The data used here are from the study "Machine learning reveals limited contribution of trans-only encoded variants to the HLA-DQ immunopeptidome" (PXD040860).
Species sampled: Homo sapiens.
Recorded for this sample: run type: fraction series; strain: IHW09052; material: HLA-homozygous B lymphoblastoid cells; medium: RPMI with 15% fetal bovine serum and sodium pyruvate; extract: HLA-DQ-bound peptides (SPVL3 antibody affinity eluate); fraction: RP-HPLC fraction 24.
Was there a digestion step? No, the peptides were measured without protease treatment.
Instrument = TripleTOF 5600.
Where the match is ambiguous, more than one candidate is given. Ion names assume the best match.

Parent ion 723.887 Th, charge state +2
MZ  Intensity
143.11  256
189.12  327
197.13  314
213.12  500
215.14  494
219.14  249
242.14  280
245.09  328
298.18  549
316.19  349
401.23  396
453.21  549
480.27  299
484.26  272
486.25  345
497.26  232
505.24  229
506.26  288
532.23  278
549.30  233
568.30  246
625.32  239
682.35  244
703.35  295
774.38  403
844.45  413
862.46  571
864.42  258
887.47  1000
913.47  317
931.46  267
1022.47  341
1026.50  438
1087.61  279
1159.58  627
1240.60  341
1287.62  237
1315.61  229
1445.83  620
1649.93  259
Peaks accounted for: y2 = 189.12, y8 = 844.45, y9 = 931.46, b2 = 215.14, b3 = 316.19, b11 = 1159.58, y9-H2O = 913.47, b2-H2O = 197.13, b3-H2O = 298.18
Proposed peptides:
- TLTISSLQAEDVAV | fairly confident
Matched intensity: 25% | Cleavages seen: 6 of 13 | Source protein: Immunoglobulin kappa variable 4-1 (IGKV4-1, P06312) | Protein's organism: Homo sapiens | Precursor neutral mass: 1445.759 Da | Residues whose order the peaks leave open: T1-L2, I4-S5, L7-D11, A13-V14